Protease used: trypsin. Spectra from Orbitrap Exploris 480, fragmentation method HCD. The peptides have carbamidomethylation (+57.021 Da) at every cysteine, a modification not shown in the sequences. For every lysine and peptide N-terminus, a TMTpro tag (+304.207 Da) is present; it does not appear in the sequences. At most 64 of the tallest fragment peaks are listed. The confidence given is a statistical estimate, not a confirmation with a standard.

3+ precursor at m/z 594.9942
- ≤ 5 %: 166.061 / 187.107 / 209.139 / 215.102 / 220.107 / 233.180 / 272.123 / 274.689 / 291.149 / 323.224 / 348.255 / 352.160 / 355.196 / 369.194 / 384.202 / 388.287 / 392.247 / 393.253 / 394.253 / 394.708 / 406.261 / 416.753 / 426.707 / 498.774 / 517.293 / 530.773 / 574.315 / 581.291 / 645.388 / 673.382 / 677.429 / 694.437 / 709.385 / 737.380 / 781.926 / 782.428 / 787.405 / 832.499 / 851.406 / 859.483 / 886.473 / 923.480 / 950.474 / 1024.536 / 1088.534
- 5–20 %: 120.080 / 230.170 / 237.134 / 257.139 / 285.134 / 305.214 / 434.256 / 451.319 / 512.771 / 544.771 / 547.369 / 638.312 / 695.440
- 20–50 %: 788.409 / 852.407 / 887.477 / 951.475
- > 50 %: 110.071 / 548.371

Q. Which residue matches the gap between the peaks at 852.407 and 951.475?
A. Observed difference: 99.068. Matching residue: valine (V). Residue mass: 99.068.

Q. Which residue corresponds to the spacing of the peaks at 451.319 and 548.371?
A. The interval measures 97.052 and matches proline (P), residue mass 97.053.

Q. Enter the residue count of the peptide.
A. The peptide is 10 residues long.

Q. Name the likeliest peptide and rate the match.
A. EM[Oxidation]GVDVHFPK [99%]

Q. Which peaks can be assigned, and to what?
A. {"imm(H)": 110.07, "y2": 548.37, "b5": 852.41, "b5-64": 788.41, "b6": 951.48, "b6-64": 887.48, "y1": 451.32, "y3": 695.44, "int HF-28": 257.14, "int VH": 237.13, "b7^2+": 544.77, "b1": 434.26, "int HF": 285.13, "whole tag": 305.21, "b3": 638.31, "imm(F)": 120.08, "b4": 737.38, "int VHF": 384.20, "y2^2+": 274.69, "a6": 923.48, "b2": 581.29, "int VH-28": 209.14, "y4": 832.50, "a1": 406.26, "b3-64": 574.32, "b7-64": 1024.54, "b4-64": 673.38, "int VD-28": 187.11, "b2-64": 517.29, "y4^2+": 416.75, "a4": 709.39, "int GVD": 272.12, "int DVH": 352.16, "y3-18": 677.43, "b7": 1088.53, "int VD": 215.10}